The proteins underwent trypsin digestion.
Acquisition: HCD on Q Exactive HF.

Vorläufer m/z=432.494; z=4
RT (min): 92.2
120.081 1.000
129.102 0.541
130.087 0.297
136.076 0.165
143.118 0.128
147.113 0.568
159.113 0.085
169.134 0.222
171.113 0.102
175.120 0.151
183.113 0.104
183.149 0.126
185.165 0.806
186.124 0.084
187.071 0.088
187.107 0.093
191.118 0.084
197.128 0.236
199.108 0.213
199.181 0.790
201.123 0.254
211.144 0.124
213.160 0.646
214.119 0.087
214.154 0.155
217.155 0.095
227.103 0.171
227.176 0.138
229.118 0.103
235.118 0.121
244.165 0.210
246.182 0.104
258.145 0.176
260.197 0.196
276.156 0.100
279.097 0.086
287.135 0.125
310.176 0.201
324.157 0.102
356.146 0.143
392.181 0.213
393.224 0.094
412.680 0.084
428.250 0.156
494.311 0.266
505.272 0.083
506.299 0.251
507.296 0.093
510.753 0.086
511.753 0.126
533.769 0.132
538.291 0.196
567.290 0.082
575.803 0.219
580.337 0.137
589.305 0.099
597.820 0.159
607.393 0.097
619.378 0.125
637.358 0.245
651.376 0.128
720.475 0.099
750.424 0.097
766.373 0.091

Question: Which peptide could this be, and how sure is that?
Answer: IPEEVTNSHILPHLK, probability 99%

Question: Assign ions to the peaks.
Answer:
- 147.113: y1
- 260.197: y2
- 494.311: y4
- 607.393: y5
- 720.475: y6
- 580.337: y10^2+
- 211.144: b2
- 129.102: y1-18
- 130.087: y1-17
- 183.149: a2